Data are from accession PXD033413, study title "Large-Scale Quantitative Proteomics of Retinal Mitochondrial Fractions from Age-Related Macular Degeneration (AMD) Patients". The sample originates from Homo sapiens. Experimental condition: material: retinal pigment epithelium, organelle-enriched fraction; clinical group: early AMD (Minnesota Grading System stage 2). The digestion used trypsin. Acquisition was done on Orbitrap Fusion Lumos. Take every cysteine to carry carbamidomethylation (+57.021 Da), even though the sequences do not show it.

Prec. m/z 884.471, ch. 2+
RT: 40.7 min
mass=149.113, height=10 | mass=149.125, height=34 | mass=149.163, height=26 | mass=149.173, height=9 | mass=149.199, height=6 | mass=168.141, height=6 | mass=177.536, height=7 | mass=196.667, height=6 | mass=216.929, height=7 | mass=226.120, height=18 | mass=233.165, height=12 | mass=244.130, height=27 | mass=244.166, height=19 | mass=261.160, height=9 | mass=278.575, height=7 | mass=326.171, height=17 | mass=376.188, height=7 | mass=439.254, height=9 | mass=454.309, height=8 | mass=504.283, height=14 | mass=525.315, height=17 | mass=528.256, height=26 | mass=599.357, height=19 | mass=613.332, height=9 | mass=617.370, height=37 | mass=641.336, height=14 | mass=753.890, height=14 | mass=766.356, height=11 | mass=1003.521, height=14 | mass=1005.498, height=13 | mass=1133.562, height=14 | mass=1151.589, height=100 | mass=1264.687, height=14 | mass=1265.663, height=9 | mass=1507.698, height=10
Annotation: y11 at 1151.589 | b5 at 617.370 | int(DK) at 244.130 | b5-H2O at 599.357 | int(PQ) at 226.120 | y5 at 525.315 | y12 at 1264.687 | b4 at 504.283 | y11-H2O at 1133.562 | a2 at 233.165 | b2 at 261.160 | b3 at 376.188
Assignment: FLDKLPQQTGDHAGIK (confidence 0.90)
Cleavages seen: 5 of 15
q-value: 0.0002
Taxon: Homo sapiens
Order not fixed by the main ion series: F1-L2, P6-D11, H12-K16